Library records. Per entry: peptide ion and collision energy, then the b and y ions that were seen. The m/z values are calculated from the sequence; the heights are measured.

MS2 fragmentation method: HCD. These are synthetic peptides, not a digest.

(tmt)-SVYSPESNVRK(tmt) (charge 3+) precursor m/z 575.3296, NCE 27
- 316.2263;30 = y3++
- 317.2022;70 = b1+
- 376.2757;110 = y1+
- 416.2707;100 = b2+
- 416.7637;999 = y5++
- 529.8114;80 = y7++
- 573.3275;50 = y8++
- 579.3340;40 = b3+
- 654.8591;170 = y9++
- 666.3660;140 = b4+
- 674.8566;50 = b10++
- 704.3933;100 = y10++
- 892.4614;290 = b6+

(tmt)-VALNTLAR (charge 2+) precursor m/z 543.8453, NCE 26
- 175.1190;999 = y1+
- 246.1561;50 = y2+
- 329.2386;619 = b1+
- 359.2401;40 = y3+
- 400.2757;210 = b2+
- 460.2878;50 = y4+
- 513.3598;160 = b3+
- 627.4027;170 = b4+
- 687.4148;160 = y6+
- 728.4504;380 = b5+
- 758.4519;649 = y7+
- 841.5345;350 = b6+
- 912.5716;569 = b7+

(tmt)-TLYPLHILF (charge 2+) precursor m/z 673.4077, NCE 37
- 279.1703;20 = y2+
- 331.2179;40 = b1+
- 444.3019;120 = b2+
- 477.7841;360 = b6++
- 529.3133;10 = y4+
- 534.3262;30 = b7++
- 607.3653;450 = b3+
- 704.4180;80 = b4+
- 817.5021;999 = b5+
- 954.5610;30 = b6+

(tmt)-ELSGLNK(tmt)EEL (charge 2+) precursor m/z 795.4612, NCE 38
- 359.2128;669 = b1+
- 472.2969;320 = b2+
- 559.3289;250 = b3+
- 600.8713;150 = b7++
- 616.3503;230 = b4+
- 665.3926;370 = b8++
- 729.4344;320 = b5+
- 729.9139;999 = b9++
- 747.4450;170 = y4+
- 843.4774;180 = b6+
- 861.4879;200 = y5+
- 1031.5934;160 = y7+
- 1118.6255;210 = y8+
- 1231.7096;170 = y9+

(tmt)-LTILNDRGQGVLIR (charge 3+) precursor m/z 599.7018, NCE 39
- 175.1190;999 = y1+
- 288.2030;70 = y2+
- 343.2543;210 = b1+
- 401.2871;120 = y3+
- 444.3019;280 = b2+
- 449.7827;699 = y8++
- 500.3555;50 = y4+
- 507.2962;80 = y9++
- 528.3242;130 = b7++
- 556.8349;20 = b8++
- 557.3860;629 = b3+
- 564.3176;30 = y10++
- 620.8642;100 = b9++
- 649.3749;300 = b10++
- 670.4701;180 = b4+
- 677.4017;90 = y12++
- 698.9091;559 = b11++
- 727.9255;320 = y13++
- 742.4570;380 = y7+
- 755.4512;529 = b12++
- 811.9932;190 = b13++
- 898.5581;40 = y8+
- 899.5400;130 = b6+

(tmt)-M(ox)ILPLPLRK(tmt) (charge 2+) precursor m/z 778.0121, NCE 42
- 371.7605;50 = y4++
- 376.2757;679 = y1+
- 377.2056;340 = b1+
- 476.8289;150 = y6++
- 490.2897;170 = b2+
- 532.3768;40 = y2+
- 533.3709;80 = y7++
- 589.9130;50 = y8++
- 603.3737;80 = b3+
- 742.5137;240 = y4+
- 855.5977;50 = y5+
- 952.6505;999 = y6+
- 1065.7346;340 = y7+
- 1178.8186;270 = y8+

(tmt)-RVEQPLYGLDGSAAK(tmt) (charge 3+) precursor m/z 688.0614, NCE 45
- 193.6393;170 = b1++
- 243.1735;20 = b2++
- 307.6948;609 = b3++
- 371.7241;659 = b4++
- 376.2757;509 = y1+
- 386.2713;180 = b1+
- 420.2505;999 = b5++
- 447.3128;480 = y2+
- 476.7925;310 = b6++
- 485.3397;50 = b2+
- 518.3500;240 = y3+
- 558.3242;80 = b7++
- 586.8349;90 = b8++
- 605.3820;100 = y4+
- 614.3823;390 = b3+
- 662.4034;270 = y5+
- 700.8904;30 = b10++
- 742.4409;270 = b4+
- 777.4304;130 = y6+
- 839.4937;40 = b5+
- 890.5145;30 = y7+
- 947.5359;40 = y8+
- 952.5778;80 = b6+
- 1110.5992;10 = y9+
- 1115.6411;20 = b7+
- 1172.6625;40 = b8+
- 1400.7736;10 = b10+

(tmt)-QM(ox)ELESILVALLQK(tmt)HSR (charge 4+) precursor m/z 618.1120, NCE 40
- 175.1190;150 = y1+
- 262.1510;70 = y2+
- 358.2288;280 = b1+
- 378.7375;40 = y4++
- 399.2099;70 = y3+
- 442.7668;180 = y5++
- 499.3088;230 = y6++
- 505.2642;210 = b2+
- 555.8509;290 = y7++
- 591.3694;909 = y8++
- 634.3068;889 = b3+
- 640.9036;999 = y9++
- 697.4457;819 = y10++
- 747.3909;320 = b4+
- 753.9877;120 = y11++
- 756.4678;70 = y4+
- 797.5037;200 = y12++
- 862.0250;80 = y13++
- 876.4334;290 = b5+
- 884.5264;120 = y5+
- 963.4655;390 = b6+
- 997.6104;110 = y6+
- 1076.5496;120 = b7+
- 1110.6945;90 = y7+
- 1181.7316;170 = y8+
- 1280.8000;70 = y9+
- 1393.8840;30 = y10+